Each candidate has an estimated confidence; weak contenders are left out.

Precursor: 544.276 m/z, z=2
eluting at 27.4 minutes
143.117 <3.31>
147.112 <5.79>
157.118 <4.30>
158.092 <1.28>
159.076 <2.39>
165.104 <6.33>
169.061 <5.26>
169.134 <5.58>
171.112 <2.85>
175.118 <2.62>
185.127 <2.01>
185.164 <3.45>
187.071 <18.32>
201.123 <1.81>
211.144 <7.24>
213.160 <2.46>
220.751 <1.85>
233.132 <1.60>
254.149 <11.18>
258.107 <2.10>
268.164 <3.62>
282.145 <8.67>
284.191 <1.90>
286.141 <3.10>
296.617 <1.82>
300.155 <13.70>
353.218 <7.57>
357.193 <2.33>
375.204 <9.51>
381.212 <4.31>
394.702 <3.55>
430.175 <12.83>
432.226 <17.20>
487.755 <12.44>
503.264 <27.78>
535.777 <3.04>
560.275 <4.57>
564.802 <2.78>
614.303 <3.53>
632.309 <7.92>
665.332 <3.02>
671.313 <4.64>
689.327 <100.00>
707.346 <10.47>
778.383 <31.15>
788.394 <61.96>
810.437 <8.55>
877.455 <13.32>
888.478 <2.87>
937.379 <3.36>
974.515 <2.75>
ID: EGIVGEAGPMK
Probability correct: 0.99
Competing matches: nothing close
Modifications: none
Chemical formula: C46H78N12O16S
Intensity explained: 64%
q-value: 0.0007
Measured neutral mass: 1086.537 Da
Residues whose order the peaks leave open: E1-G2, P9-M10
Explained peaks: 143.117 (int(GI-CO)) | 147.112 (y1) | 159.076 (a2) | 169.061 (b2-H2O) | 171.112 (int(GI)) | 185.164 (int(IV-CO)) | 187.071 (b2) | 213.160 (int(IV)) | 258.107 (int(GEA)) | 282.145 (b3-H2O) | 286.141 (int(VGE)) | 300.155 (b3) | 357.193 (y3-H2O) | 375.204 (y3) | 381.212 (b4-H2O) | 394.702 (y8(2+)) | 432.226 (y4) | 503.264 (y5) | 632.309 (y6) | 671.313 (y7-H2O) | 689.327 (y7) | 788.394 (y8)

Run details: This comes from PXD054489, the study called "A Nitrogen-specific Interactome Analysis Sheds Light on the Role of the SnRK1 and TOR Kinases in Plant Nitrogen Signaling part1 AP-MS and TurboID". In terms of species, the sample is from Arabidopsis thaliana. Digestion was done with trypsin. The measurements were made on Q Exactive.